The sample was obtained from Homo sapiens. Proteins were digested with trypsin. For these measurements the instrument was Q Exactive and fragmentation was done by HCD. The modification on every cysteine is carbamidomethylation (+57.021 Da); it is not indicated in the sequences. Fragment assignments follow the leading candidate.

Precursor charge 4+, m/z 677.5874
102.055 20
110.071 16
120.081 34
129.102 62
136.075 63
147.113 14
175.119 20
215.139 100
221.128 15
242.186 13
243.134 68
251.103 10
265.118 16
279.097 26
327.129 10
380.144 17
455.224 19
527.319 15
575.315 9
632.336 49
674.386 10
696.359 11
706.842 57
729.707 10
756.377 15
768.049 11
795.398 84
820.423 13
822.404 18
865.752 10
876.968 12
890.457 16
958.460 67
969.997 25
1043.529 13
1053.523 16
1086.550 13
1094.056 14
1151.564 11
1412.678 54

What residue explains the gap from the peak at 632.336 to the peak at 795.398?
They sit 163.062 apart, and that matches tyrosine (Y) (residue mass 163.063).

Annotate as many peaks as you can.
y_1 175.119, y_5 575.315, y_6 632.336, y_7 795.398, y_8 958.460, y_9 1086.550, y_12 1412.678, y_12++ 706.842, y_13++ 756.377, y_14++ 820.423, y_15++ 876.968, y_17++ 969.997, y_18++ 1043.529, y_19++ 1094.056, y_19+++ 729.707, y_20++ 1151.564, y_20+++ 768.049, y_21+++ 822.404, b_2 243.134, a_2 215.139, int(LK) 242.186, int(YD-CO) 251.103, int(YD) 279.097, int(PND) 327.129, int(YDT) 380.144, int(PNDK) 455.224, imm. E 102.055, imm. F 120.081, imm. Y 136.075

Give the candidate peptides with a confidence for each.
1. IEYDTFGELKVPNDKYYGAQ(deam)TVR | 90%